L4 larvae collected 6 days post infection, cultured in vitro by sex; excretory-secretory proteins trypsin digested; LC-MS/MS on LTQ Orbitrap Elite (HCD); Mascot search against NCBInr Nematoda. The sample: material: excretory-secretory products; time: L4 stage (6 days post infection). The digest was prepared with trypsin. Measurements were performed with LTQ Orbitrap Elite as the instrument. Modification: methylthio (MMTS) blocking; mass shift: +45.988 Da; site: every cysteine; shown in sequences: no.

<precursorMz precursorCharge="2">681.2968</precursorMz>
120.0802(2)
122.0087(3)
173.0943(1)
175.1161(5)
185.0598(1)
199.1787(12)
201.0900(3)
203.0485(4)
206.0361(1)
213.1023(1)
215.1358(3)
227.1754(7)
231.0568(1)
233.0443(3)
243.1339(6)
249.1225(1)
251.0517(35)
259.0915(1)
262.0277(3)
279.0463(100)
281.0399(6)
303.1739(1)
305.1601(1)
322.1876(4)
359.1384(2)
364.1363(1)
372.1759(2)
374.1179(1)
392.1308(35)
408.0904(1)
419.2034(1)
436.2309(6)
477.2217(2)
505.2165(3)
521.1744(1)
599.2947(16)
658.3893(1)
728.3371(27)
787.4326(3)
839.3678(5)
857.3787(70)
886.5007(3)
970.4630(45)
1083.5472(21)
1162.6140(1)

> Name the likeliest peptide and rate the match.
- CELLEEYNFR	99%

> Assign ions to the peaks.
immonium F at 120.08 | a1 at 122.01 | internal-LL-CO at 199.18 | internal-LL at 227.18 | internal-EL at 243.13 | a2 at 251.05 | internal-EE at 259.09 | b2 at 279.05 | y2-NH3 at 305.16 | y2 at 322.19 | a3 at 364.14 | internal-LEE at 372.18 | b3-H2O at 374.12 | b3 at 392.13 | y3-NH3 at 419.20 | y3 at 436.23 | y7-NH3++ at 477.22 | b4 at 505.22 | y4 at 599.29 | y5 at 728.34 | y6-H2O at 839.37 | y6 at 857.38 | y7 at 970.46 | y8 at 1083.55

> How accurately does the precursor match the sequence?
Theoretical m/z = 681.2969, thus error = -0.1 ppm.